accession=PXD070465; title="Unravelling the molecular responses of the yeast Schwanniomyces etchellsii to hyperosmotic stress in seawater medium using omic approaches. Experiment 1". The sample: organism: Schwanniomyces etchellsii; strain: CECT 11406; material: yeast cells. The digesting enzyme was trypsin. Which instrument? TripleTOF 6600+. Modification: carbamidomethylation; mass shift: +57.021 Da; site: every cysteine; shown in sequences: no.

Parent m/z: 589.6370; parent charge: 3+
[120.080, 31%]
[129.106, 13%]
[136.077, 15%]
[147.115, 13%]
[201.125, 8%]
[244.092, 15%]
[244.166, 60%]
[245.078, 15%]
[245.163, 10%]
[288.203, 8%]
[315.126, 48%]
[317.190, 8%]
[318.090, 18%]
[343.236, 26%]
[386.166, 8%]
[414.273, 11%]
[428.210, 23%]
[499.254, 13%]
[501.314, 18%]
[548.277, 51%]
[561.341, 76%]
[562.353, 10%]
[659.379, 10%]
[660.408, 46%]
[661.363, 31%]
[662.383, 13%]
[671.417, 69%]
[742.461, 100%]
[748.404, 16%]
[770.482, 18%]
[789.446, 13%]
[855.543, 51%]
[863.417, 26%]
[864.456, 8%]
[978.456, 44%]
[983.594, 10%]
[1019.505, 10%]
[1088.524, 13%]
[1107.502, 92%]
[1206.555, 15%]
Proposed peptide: YRDILSDDEVFAVPK
Est. probability: 99%
Elemental formula: C80H123N19O26
Precursor error: +0.3 ppm
Share of listed intensity explained: 57%
Backbone bonds with an ion: 11 of 14
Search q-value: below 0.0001
Order not fixed by the main ion series: Y1-I4
Matched peaks: [(1107.502, "b9"), (561.341, "y5"), (244.166, "y2"), (548.277, "b4"), (660.408, "y6"), (978.456, "b8"), (661.363, "b5"), (120.080, "F immonium"), (863.417, "b7"), (343.236, "y3"), (748.404, "b6"), (136.077, "Y immonium"), (245.078, "int(DE)"), (1206.555, "b10"), (147.115, "y1"), (789.446, "y7"), (1088.524, "y10-H2O"), (414.273, "y4"), (1019.505, "y9"), (201.125, "int(LS)")]